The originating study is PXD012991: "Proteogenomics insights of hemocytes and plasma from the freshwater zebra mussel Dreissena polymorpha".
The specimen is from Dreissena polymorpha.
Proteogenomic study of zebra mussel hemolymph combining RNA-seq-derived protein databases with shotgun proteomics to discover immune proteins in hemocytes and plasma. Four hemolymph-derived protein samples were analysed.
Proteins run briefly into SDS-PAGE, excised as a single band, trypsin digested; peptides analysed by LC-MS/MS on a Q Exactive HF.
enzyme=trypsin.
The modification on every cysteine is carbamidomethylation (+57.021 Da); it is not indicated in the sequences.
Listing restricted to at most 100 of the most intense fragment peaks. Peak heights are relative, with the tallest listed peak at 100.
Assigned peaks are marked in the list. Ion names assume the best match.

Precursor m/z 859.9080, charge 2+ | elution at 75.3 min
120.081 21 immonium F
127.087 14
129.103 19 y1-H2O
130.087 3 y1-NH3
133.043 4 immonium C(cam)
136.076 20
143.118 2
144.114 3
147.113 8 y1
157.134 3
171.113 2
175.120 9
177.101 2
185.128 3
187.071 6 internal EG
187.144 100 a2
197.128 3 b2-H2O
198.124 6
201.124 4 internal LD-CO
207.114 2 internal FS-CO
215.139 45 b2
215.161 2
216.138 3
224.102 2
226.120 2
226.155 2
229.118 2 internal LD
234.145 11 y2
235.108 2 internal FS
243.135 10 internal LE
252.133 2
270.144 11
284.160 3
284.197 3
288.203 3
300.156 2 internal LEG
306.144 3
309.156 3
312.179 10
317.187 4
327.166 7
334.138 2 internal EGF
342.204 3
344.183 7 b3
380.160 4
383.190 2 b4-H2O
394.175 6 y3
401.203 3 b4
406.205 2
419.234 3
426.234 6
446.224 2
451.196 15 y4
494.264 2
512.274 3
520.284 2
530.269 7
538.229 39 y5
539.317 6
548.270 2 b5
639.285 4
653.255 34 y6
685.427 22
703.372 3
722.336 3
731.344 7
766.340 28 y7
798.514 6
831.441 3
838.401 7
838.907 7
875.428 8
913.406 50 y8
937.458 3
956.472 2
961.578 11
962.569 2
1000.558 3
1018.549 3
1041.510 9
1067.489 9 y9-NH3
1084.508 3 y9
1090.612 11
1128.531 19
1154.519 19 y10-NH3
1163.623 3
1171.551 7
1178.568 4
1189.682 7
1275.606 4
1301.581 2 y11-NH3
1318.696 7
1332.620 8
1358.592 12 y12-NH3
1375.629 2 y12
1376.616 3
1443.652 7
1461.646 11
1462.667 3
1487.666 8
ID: TLEGFSK[Carbamyl]FLDSGCSK
P(correct): 0.90
Modified residues: carbamylation on K7; Formula: C74H115N19O26S; Cleavages seen: 13 of 14; Protein: Protein disulfide-isomerase (DPMN_032325, A0A9D4M3R1); Stretches of unproven order: T1-L2